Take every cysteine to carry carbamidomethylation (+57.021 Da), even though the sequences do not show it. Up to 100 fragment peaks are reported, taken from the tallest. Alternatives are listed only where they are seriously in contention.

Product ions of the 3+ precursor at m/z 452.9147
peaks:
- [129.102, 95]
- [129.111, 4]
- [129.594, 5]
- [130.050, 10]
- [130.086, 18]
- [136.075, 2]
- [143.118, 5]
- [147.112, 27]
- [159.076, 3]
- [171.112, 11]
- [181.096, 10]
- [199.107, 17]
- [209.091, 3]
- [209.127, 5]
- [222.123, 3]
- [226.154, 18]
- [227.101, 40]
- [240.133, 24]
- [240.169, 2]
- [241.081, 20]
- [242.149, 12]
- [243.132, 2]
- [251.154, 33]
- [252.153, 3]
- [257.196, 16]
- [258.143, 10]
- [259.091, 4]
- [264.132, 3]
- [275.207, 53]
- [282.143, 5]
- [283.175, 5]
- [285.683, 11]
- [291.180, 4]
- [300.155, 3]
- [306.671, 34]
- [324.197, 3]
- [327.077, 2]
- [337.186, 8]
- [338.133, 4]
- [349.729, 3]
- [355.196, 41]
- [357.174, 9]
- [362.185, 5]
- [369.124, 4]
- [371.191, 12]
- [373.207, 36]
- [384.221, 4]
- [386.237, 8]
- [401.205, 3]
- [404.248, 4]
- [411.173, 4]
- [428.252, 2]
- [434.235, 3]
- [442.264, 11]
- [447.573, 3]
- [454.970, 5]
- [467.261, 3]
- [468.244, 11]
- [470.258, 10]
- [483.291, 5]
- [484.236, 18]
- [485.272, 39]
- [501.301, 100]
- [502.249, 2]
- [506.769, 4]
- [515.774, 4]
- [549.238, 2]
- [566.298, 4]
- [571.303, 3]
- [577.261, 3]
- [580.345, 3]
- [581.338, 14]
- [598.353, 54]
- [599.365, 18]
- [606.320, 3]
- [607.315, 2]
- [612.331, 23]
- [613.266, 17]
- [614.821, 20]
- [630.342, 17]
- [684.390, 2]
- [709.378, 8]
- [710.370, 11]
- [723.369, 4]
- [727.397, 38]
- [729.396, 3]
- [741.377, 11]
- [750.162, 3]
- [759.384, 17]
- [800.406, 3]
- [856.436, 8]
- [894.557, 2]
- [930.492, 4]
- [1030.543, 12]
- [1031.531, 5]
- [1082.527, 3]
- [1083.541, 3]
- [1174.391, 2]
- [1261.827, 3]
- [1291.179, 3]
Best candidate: KPTTGLQ(deam)EPEKK
Assignment confidence: near certain
Modifications: deamidation on Q7
Molecular formula: C59H101N15O21
Calculated monoisotopic mass: 1355.7296 Da
Share of listed intensity explained: 83%
Protein: GTP-binding protein Di-Ras3 (DIRAS3, O95661)
Taxon: Homo sapiens
Order not fixed by the main ion series: none
Marked peaks:
501.301 y4
129.102 y1-H2O
598.353 b6
275.207 y2
355.196 b7-H2O(2+)
227.101 internal EP
485.272 b5
727.397 b7
373.207 internal TTGL
306.671 y5-H2O(2+)
251.154 y4(2+)
147.112 y1
240.133 internal EK-H2O
612.331 y5-H2O
241.081 internal Q(deam)E-H2O
614.821 y11(2+)
130.086 y1-NH3
226.154 b2
484.236 internal EPEK
630.342 y5
199.107 internal PT
759.384 y6
257.196 y2-H2O
242.149 y4-H2O(2+)
371.191 y6-H2O(2+)
1030.543 y9
171.112 internal GL
468.244 b5-NH3
741.377 y6-H2O
710.370 b7-NH3
258.143 internal EK
181.096 internal PT-H2O
470.258 internal PTTGL
357.174 internal PTTG
386.237 y3-H2O
856.436 b8
709.378 b7-H2O
209.127 b2-NH3
483.291 y4-H2O
282.143 internal PTT-H2O
129.594 y2-NH3(2+)
143.118 internal GL-CO
259.091 internal Q(deam)E
515.774 y9(2+)
506.769 y9-H2O(2+)
404.248 y3
566.298 y10(2+)
1082.527 b10
580.345 b6-H2O
467.261 b5-H2O
300.155 internal PTT
159.076 internal TG
209.091 internal EP-H2O
243.132 internal LQ(deam)
428.252 b4

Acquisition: The origin of the sample is Homo sapiens. Cleaved with trypsin. Tandem mass spectra were obtained by HCD.